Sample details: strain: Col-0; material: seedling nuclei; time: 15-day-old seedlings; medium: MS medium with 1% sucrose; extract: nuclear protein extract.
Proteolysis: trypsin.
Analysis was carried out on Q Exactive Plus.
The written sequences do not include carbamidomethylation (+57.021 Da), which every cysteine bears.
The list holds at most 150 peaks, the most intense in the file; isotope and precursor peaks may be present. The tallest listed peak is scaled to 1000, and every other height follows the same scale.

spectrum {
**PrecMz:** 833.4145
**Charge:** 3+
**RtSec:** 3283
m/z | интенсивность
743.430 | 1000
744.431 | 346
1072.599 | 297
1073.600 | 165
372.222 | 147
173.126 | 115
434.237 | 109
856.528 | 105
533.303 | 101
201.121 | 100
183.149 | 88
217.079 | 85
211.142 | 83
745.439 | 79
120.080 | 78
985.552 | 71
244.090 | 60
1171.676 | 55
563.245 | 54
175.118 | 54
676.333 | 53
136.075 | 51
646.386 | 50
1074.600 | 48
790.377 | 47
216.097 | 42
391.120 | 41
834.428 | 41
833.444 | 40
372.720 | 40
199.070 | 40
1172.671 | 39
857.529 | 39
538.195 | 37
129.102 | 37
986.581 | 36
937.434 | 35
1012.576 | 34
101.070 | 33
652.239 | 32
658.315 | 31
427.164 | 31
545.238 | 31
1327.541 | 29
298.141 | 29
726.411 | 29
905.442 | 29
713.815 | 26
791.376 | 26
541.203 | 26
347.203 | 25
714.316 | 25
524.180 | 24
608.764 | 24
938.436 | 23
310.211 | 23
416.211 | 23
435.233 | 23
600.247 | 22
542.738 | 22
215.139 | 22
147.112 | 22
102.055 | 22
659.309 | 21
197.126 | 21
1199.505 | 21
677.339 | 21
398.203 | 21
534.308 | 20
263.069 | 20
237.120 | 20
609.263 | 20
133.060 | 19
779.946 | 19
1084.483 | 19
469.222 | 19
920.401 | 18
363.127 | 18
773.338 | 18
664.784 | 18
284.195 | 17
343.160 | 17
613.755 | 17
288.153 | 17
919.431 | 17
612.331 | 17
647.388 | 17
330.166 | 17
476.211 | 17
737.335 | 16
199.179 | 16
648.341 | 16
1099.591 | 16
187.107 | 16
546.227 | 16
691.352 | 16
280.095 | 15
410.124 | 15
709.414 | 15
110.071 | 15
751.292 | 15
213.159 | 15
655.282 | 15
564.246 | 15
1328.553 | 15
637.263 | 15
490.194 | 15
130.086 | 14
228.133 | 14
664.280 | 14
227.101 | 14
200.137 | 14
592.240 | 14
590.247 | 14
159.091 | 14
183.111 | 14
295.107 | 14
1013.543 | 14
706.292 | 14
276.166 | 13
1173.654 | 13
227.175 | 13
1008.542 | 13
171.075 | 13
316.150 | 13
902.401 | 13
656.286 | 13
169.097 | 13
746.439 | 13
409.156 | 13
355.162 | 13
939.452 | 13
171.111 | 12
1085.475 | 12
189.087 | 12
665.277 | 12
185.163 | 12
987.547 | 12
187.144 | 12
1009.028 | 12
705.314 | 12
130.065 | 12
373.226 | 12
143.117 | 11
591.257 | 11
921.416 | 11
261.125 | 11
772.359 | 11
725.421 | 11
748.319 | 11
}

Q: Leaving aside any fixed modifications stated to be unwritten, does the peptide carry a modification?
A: Yes, the peptide carries oxidation on M5 and oxidation on M9.

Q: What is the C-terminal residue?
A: R = arginine.

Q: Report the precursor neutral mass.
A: Evaluating 3 × (m/z − 1.00728) gives 2497.222 Da.

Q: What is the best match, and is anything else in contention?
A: {"SLSQM[Oxidation]LNFM[Oxidation]DQVSEIPLVSATR": "near certain"}

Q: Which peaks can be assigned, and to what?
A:
y1 175.12
y2 276.17
y3 347.20
y4 434.24
y5 533.30
y6 646.39
y7 743.43
y7^2 372.22
y8 856.53
y9 985.55
y10 1072.60
y11 1171.68
b2 201.12
b3 288.15
b4 416.21
b5 563.25
b6 676.33
b7 790.38
b8 937.43
b9 1084.48
b10 1199.51
b11 1327.54
y7-H2O 725.42
y7-NH3 726.41
b2-H2O 183.11
b4-H2O 398.20
b5-H2O 545.24
b5-NH3 546.23
b6-CH4SO 612.33
b6-H2O 658.32
b6-NH3 659.31
b7-H2O 772.36
b7-NH3 773.34
b8-H2O 919.43
b8-NH3 920.40
a2 173.13
a6 648.34
internal VS-H2O 169.10
internal IP-CO 183.15
internal LV-CO 185.16
internal VS 187.11
internal SE-CO 189.09
internal SE-H2O 199.07
internal LN-CO 200.14
internal IP 211.14
internal LV 213.16
internal SQ 216.10
internal SE 217.08
internal LN 228.13
internal DQ 244.09
internal M[Oxidation]L 261.13
internal M[Oxidation]D 263.07
internal VSE-H2O 298.14
internal PLV 310.21
internal VSE 316.15
internal SEI 330.17
internal DQV 343.16
internal NFM[Oxidation] 409.16
internal M[Oxidation]DQV 490.19
internal NFM[Oxidation]D 524.18
internal FM[Oxidation]DQ 538.20
Q immonium 101.07
E immonium 102.06
F immonium 120.08
y7^2 iso1 372.72
y7^2 iso2 373.23
y5 iso1 534.31
b5 iso1 564.25
y6 iso1 647.39
b6 iso1 677.34
y7 iso1 744.43
y7 iso2 745.44
y7 iso3 746.44
b7 iso1 791.38
y8 iso1 857.53
b8 iso1 938.44
y10 iso1 1073.60
y10 iso2 1074.60
y11 iso1 1172.67
b11 iso1 1328.55